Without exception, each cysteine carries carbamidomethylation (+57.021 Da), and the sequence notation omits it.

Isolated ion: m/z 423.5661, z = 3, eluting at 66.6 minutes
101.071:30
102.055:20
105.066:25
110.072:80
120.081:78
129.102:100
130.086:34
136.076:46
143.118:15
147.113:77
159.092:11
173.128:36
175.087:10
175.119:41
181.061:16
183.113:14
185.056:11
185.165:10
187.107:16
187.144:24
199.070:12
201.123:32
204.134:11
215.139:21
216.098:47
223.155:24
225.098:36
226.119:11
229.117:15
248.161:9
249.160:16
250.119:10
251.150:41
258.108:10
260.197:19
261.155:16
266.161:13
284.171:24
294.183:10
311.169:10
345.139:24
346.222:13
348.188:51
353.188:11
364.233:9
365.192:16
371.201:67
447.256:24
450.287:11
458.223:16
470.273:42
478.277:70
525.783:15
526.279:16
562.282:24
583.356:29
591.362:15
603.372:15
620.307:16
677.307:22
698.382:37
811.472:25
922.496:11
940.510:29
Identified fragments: y1 +K at 147.113, y2 +H at 284.171, y3 +S at 371.201, y4 +V at 470.273, y5 +L at 583.356, y6 +D at 698.382, y7 +L at 811.472, y8 +E at 940.510, b2 +LS at 201.123, b4 +QE at 458.223, y1-H2O at 129.102, y1-NH3 at 130.086, y2-H2O at 266.161, y8-H2O at 922.496, y9-H2O^2 at 525.783, y9-NH3^2 at 526.279, b2-H2O at 183.113, b3-H2O at 311.169, a2 at 173.128, int. SQE at 345.139, imm(Q) at 101.071, imm(E) at 102.055, imm(H) at 110.072
Match: LSQELDLVSHK (prob. 0.99)
Modifications: none
Backbone bonds with an ion: 9 of 10
From protein: Nucleobindin-2 (Nucb2, P81117)
Position in protein: 88-98
Stretches of unproven order: L1-S2

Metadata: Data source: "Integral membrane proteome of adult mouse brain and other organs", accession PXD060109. Species: Mus musculus. Recorded for this sample: genotype: wild type; material: bladder; extract: integral membrane fraction (carbonate-extracted); time: adult. Enzyme used for proteolysis: trypsin.